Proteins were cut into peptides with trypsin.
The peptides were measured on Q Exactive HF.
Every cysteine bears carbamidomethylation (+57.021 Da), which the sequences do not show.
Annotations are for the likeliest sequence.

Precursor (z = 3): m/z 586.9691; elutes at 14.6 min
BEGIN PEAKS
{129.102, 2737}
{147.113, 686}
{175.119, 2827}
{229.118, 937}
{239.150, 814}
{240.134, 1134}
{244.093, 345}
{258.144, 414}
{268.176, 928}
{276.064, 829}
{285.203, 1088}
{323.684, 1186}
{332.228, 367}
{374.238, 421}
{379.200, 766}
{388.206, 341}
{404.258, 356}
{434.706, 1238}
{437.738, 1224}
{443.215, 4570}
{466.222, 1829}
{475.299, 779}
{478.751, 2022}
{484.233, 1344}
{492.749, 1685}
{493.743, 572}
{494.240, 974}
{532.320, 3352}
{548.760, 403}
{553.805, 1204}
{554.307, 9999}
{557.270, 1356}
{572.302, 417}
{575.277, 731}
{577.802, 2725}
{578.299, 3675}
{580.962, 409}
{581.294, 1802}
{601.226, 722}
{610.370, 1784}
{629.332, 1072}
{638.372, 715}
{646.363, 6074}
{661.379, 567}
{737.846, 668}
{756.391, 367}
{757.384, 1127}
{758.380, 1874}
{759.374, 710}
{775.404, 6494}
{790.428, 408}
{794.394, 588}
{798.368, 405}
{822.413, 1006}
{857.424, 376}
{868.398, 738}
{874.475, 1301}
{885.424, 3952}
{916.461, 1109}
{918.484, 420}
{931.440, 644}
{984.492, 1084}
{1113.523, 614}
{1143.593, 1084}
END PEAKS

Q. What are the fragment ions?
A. y1 = 175.119, int. LD = 229.118, int. EN = 244.093, b2-NH3 = 268.176, int. DC = 276.064, b2 = 285.203, y6(2+) = 323.684, y7-H2O(2+) = 379.200, y7(2+) = 388.206, y3 = 404.258, b7-NH3(2+) = 434.706, y8(2+) = 437.738, b7(2+) = 443.215, y4 = 475.299, b8-NH3(2+) = 484.233, b8(2+) = 492.749, y5 = 532.320, b9-NH3(2+) = 548.760, b9(2+) = 557.270, parent-H2O(3+) = 580.962, parent-NH3(3+) = 581.294, int. PLDCD = 601.226, b5 = 610.370, y6-NH3 = 629.332, y6 = 646.363, y13(2+) = 737.846, y7-NH3 = 758.380, y7 = 775.404, a7 = 857.424, b7-NH3 = 868.398, y8 = 874.475, b7 = 885.424, b8 = 984.492, b9 = 1113.523

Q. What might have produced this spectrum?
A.
* KRPLDCDVENGATKR (high)

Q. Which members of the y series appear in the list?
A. y1, y3, y4, y5, y6, y7, y8 and y13.

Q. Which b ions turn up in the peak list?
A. b2, b5, b7, b8 and b9.

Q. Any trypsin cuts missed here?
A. 2, namely after K1 and K14.